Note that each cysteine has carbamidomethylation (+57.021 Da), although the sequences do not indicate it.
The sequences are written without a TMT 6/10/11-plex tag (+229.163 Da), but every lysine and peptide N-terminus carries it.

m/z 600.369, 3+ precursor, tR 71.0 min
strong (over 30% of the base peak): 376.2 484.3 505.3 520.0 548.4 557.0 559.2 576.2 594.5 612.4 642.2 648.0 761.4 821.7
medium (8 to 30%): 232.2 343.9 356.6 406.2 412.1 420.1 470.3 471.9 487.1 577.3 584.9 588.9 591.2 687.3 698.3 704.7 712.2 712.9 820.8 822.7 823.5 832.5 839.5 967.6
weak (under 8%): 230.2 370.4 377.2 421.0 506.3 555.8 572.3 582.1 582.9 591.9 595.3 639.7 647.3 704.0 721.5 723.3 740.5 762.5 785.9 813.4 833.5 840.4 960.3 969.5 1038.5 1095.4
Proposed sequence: RLQLVQAGQAEK
Confidence in the match: 0.99
Mods: only the fixed ones | Chemical formula: C73[13C]8H141N21[15N]2O22 | Theoretical neutral mass: 1798.0831 Da | Bond coverage: 8 of 11 | Precursor neutral mass: 1798.085 Da
Explained peaks: y(1) (376.2), y(2) (505.3), y(3) (576.2), y(5) (761.4), y(6) (832.5), y(7) (960.3), b(4) (740.5), b(5) (839.5), b(5)^2 (420.1), b(6) (967.6), b(6)^2 (484.3), b(7) (1038.5), b(7)^2 (520.0), b(8)^2 (548.4), b(9)^2 (612.4), b(10)^2 (648.0), b(11)^2 (712.2), y(3)-17 (559.2), y(4)-17 (687.3), y(7)-18^2 (471.9), y(11)-18^2 (698.3), b(4)-17 (723.3), p-18^3 (594.5), y(1) iso1 (377.2), y(2) iso1 (506.3), y(3) iso1 (577.3), y(5) iso1 (762.5), y(6) iso1 (833.5), b(5) iso1 (840.4)

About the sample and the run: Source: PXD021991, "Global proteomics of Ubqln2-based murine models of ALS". Species in the dataset: Homo sapiens and Mus musculus. Sample conditions: material: hippocampus; tmt channels: Ubqln2 knockout and wild type littermates mixed; method: TMT10-plex SPS-MS3, Orbitrap Fusion; fraction: 12. Peptides were produced with trypsin as the protease. Fragmentation type: CID. Fragments were measured at unit resolution, so match them within 0.5 m/z.